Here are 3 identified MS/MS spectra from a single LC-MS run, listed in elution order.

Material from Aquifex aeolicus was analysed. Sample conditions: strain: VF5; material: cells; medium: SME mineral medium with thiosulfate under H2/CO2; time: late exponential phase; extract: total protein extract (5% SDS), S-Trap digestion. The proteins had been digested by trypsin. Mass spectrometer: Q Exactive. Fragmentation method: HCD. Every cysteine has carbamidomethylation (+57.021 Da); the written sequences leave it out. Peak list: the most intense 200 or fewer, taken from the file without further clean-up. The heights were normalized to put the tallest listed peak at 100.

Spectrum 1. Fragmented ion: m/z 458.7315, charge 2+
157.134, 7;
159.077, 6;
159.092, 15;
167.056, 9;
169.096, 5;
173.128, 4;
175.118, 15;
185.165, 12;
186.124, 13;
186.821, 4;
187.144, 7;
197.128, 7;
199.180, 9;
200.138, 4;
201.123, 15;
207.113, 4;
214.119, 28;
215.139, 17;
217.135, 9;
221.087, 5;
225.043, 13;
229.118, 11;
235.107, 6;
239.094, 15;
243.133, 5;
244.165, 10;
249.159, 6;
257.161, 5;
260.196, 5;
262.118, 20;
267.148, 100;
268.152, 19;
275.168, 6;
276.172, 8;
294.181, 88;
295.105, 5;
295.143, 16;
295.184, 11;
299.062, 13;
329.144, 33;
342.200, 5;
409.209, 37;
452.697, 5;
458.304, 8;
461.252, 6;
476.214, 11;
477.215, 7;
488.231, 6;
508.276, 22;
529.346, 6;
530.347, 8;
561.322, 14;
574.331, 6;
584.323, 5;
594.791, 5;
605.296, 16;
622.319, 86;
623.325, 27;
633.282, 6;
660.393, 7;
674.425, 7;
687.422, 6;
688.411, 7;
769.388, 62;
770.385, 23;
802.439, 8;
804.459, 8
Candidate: FFNVDFK (confident)
Theoretical neutral mass: 915.4491 Da
Identified fragments: 186.12 int(NV-CO) | 214.12 int(NV) | 262.12 int(FN) | 267.15 a2 | 268.15 a2 M+1 | 276.17 y2-H2O | 294.18 y2 | 295.14 b2 | 295.18 y2 M+1 | 329.14 int(NVD) | 409.21 y3 | 476.21 int(FNVD) | 477.22 int(FNVD) M+1 | 508.28 y4 | 605.30 y5-NH3 | 622.32 y5 | 623.33 y5 M+1 | 769.39 y6 | 770.39 y6 M+1

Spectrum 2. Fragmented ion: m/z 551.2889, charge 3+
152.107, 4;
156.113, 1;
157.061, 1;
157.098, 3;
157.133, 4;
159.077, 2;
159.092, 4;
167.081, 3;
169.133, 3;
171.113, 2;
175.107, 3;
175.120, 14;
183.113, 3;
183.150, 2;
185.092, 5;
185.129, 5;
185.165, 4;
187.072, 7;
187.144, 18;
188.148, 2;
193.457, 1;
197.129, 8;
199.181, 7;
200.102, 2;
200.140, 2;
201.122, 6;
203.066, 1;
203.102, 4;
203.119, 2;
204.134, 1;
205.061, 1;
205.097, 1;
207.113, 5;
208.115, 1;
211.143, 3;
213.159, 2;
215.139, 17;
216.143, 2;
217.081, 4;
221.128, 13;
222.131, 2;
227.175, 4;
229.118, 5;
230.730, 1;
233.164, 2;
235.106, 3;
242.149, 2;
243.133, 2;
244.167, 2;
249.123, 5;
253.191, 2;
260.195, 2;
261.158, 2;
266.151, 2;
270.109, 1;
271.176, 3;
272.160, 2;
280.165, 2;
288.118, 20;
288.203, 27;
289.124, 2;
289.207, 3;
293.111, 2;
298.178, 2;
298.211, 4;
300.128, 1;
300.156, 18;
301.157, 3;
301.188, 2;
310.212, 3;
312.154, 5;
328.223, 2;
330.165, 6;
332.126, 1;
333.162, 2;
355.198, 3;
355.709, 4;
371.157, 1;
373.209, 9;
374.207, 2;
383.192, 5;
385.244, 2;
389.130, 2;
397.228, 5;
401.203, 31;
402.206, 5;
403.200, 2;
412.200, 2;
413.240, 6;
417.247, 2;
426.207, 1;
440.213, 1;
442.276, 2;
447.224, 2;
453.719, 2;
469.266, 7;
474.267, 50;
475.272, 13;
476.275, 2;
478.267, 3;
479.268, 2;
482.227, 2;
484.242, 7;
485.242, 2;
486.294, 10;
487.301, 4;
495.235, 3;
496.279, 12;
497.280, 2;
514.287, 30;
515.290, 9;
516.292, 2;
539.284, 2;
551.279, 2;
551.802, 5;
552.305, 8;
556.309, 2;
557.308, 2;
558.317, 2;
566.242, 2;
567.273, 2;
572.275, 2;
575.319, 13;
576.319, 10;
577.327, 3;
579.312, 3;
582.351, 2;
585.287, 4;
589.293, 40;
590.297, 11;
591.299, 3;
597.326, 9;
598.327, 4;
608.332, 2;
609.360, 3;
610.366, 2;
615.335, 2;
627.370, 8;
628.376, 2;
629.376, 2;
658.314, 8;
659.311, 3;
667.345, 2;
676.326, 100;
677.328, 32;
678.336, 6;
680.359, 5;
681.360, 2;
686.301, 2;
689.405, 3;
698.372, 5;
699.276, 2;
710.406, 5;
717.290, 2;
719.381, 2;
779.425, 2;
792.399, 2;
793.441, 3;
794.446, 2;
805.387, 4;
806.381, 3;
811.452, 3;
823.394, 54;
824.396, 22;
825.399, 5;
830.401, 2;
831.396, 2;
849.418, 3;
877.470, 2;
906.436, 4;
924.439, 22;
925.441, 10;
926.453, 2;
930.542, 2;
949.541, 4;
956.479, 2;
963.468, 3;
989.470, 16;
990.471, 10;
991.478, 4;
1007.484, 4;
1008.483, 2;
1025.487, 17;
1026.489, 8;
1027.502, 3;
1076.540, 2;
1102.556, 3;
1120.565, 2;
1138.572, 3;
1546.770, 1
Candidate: LTDALITTFSDGEIR (confident)
Theoretical neutral mass: 1650.8465 Da
Identified fragments: 157.13 int(AL-CO) | 159.08 int(DA-CO) | 175.11 int(TT-CO) | 175.12 y1 | 185.09 int(TT-H2O) | 185.13 int(AL) | 187.07 int(DA) | 187.14 a2 | 188.15 a2 M+1 | 197.13 b2-H2O | 199.18 int(LI-CO) | 203.07 int(SD) | 203.10 int(TT) | 207.11 int(FS-CO) | 208.12 int(FS-CO) M+1 | 215.14 b2 | 216.14 b2 M+1 | 217.08 int(TD) | 221.13 int(TF-CO) | 222.13 int(TF-CO) M+1 | 227.18 int(LI) | 235.11 int(FS) | 243.13 int(EI) | 249.12 int(TF) | 270.11 int(TDA-H2O) | 271.18 y2-NH3 | 288.12 int(TDA) | 288.20 y2 | 289.12 int(TDA) M+1 | 289.21 y2 M+1 | 298.21 int(ALI) | 300.16 int(DAL) | 301.16 int(DAL) M+1 | 310.21 int(LIT-H2O) | 312.15 b3-H2O | 328.22 int(LIT) | 330.17 b3 | 373.21 a4 | 383.19 b4-H2O | 389.13 int(SDGE) | 401.20 b4 | 402.21 b4 M+1 | 403.20 y7-H2O++ | 412.20 y7++ | 413.24 int(DALI) | 417.25 y3 | 453.72 y8-H2O++ | 474.27 y4 | 475.27 y4 M+1 | 476.28 y4 M+2 | 486.29 a5 | 487.30 a5 M+1 | 496.28 b5-H2O | 497.28 b5-H2O M+1 | 514.29 b5 | 515.29 b5 M+1 | 516.29 b5 M+2 | 589.29 y5 | 590.30 y5 M+1 | 591.30 y5 M+2 | 609.36 b6-H2O | 610.37 b6-H2O M+1 | 627.37 b6 | 628.38 b6 M+1 | 629.38 b6 M+2 | 658.31 y6-H2O | 676.33 y6 | 677.33 y6 M+1 | 678.34 y6 M+2 | 710.41 b7-H2O | 805.39 y7-H2O | 811.45 b8-H2O | 823.39 y7 | 824.40 y7 M+1 | 825.40 y7 M+2 | 906.44 y8-H2O | 924.44 y8 | 925.44 y8 M+1 | 926.45 y8 M+2 | 1007.48 y9-H2O | 1008.48 y9-H2O M+1 | 1025.49 y9 | 1026.49 y9 M+1 | 1120.57 y10-H2O | 1138.57 y10

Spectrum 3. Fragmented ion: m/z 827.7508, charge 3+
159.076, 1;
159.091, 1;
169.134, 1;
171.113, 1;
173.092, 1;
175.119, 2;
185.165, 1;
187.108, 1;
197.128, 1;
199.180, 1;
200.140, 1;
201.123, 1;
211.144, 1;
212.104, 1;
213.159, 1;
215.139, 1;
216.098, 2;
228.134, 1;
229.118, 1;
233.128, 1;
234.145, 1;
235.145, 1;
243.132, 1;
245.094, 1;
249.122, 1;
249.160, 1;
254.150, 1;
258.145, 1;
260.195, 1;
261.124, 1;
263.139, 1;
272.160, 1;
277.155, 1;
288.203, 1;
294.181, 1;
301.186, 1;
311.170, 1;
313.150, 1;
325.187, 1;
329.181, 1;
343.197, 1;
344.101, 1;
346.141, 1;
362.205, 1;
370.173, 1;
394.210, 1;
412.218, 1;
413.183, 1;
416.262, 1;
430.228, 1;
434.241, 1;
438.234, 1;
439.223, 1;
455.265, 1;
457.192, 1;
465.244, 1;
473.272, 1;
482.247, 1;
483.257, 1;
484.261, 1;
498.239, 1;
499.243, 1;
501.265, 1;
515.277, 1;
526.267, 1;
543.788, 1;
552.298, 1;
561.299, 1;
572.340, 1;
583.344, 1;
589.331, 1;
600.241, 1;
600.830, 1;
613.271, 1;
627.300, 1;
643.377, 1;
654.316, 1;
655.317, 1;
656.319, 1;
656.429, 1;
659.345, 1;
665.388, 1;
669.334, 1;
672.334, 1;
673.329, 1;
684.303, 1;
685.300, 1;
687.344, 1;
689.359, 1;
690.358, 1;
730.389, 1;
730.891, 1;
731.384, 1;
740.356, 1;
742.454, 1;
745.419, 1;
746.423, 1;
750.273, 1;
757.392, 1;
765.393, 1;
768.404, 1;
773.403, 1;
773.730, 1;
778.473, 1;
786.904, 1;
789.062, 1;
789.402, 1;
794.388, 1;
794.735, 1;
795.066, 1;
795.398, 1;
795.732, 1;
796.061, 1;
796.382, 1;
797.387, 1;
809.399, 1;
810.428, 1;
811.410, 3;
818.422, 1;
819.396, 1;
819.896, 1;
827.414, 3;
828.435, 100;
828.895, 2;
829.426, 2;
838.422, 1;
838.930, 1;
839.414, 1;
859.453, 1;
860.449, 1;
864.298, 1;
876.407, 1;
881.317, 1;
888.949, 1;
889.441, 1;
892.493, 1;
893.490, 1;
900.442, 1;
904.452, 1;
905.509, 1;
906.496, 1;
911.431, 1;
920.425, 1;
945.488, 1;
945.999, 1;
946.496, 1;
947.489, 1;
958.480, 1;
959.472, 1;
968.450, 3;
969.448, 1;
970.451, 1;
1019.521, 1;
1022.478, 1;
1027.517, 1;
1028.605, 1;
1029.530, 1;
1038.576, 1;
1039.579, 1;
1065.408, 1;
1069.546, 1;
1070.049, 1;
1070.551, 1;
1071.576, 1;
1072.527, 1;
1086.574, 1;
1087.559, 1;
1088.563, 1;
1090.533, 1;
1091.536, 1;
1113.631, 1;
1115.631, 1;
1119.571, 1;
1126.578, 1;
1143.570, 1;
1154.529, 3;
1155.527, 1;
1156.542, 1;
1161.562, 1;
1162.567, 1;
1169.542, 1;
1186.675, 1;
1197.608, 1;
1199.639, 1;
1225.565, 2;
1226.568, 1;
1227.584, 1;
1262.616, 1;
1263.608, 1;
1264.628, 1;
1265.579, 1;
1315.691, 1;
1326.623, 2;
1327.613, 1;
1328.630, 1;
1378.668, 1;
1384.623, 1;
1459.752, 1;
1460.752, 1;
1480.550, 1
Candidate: VPM[+15.9949]TFITSEPYLGHFGVGGIGASK (fairly confident)
Theoretical neutral mass: 2480.2410 Da
Identified fragments: 169.13 a2 | 173.09 y4-NH3++ | 197.13 b2 | 234.15 y2 | 258.15 y6-NH3++ | 362.21 y4 | 438.23 y10-NH3++ | 515.28 y11++ | 543.79 y12++ | 589.33 y7 | 687.34 b6-H2O | 730.39 y15++ | 730.89 y15++ M+1 | 745.42 y9 | 746.42 y9 M+1 | 794.74 y23+++ | 795.07 y23+++ M+1 | 795.40 y23+++ M+2 | 795.73 y23+++ M+3 | 829.43 y17-H2O++ | 838.42 y17++ | 838.93 y17++ M+1 | 888.95 y18++ | 892.49 y10 | 893.49 y10 M+1 | 945.49 y19++ | 958.48 b9-CH4SO | 1022.48 b9 | 1029.53 y11 | 1069.55 y21++ | 1070.05 y21++ M+1 | 1070.55 y21++ M+2 | 1086.57 y12 | 1199.64 y13 | 1459.75 y15 | 1460.75 y15 M+1
Likely co-fragmented peptide: SAGLTAWGNIADGM[+15.9949]FK (2+), giving 159.08 b2 | 216.10 b3 | 294.18 y2 | 329.18 b4 | 430.23 b5 | 498.24 y4 | 501.27 b6 | 684.30 y6 | 797.39 y7 | 911.43 y8 | 968.45 y9 | 1154.53 y10 | 1225.57 y11